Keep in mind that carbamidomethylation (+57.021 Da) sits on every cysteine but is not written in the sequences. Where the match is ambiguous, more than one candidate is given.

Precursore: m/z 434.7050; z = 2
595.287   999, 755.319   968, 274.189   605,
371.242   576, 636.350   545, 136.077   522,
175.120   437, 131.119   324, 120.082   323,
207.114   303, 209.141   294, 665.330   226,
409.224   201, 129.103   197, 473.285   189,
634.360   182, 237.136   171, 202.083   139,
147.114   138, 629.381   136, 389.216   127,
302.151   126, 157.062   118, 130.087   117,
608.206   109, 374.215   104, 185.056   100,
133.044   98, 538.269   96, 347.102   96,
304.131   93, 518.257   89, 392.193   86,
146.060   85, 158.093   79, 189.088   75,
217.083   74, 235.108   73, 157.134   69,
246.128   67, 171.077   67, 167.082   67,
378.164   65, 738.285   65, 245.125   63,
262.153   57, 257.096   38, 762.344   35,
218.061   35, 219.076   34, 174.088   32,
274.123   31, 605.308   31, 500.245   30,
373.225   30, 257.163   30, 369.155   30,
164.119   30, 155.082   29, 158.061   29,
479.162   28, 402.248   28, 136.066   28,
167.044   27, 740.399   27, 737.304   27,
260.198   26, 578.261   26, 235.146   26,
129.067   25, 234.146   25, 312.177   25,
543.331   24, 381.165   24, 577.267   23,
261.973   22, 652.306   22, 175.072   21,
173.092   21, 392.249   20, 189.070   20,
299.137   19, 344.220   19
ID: ICGEFSR
Probability: 99%
Alternative assignments: none
PTMs: only the fixed ones; Share of listed intensity explained: 35%; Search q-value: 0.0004; Stretches of unproven order: none
Peaks accounted for: 175.12 [y1]; 262.15 [y2]; 409.22 [y3]; 538.27 [y4]; 595.29 [y5]; 755.32 [y6]; 378.16 [y6++]; 274.12 [b2]; 158.09 [y1-NH3]; 245.13 [y2-NH3]; 392.19 [y3-NH3]; 578.26 [y5-NH3]; 737.30 [y6-H2O]; 369.16 [y6-H2O++]; 246.13 [a2]; 347.10 [internal CGE]; 120.08 [immonium F]; 133.04 [immonium C(cam)]

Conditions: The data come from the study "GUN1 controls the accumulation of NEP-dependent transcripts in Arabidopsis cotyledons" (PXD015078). Taxonomy: Arabidopsis thaliana. Conditions of this sample: strain: Col-0; genotype: wild type; material: seedlings (cotyledons); treatment: lincomycin; time: 6 days after sowing; extract: soluble protein fraction. Protease: trypsin. Instrument = Q Exactive.